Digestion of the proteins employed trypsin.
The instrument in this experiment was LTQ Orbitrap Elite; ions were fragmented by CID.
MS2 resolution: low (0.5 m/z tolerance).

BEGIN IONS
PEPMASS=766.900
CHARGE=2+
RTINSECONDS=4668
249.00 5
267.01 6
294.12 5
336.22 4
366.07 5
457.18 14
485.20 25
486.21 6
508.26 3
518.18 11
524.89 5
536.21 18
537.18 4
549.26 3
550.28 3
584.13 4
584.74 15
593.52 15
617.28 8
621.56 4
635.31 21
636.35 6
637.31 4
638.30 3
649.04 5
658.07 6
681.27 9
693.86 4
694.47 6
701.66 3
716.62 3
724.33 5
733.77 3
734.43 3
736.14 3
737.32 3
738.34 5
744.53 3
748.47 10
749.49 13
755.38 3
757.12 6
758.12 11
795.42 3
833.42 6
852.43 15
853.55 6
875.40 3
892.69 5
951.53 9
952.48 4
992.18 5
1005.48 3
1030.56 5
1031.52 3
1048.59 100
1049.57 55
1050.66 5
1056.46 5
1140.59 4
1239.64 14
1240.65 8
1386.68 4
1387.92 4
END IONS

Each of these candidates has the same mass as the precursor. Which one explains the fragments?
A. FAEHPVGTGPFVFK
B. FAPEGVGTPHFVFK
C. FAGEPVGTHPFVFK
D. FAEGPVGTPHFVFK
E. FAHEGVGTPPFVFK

Selected: A, FAEHPVGTGPFVFK. Tally of matched b and y ions: 17 for A, 8 for B, 9 for C, 9 for D and 12 for E.

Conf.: 0.99
Ion assignments:
ion	m/z
y_2	294.12
y_6	694.47
y_7	795.42
y_8	852.43
y_9	951.53
y_10	1048.59
y_10^2	524.89
y_11^2	593.52
b_4	485.20
b_6	681.27
b_7	738.34
b_11	1140.59
b_12	1239.64
b_13	1386.68
y_10-18	1030.56
a_4	457.18
parent-18^2	758.12
b_4+i	486.21
y_8+i	853.55
y_9+i	952.48
y_10+i	1049.57
b_12+i	1240.65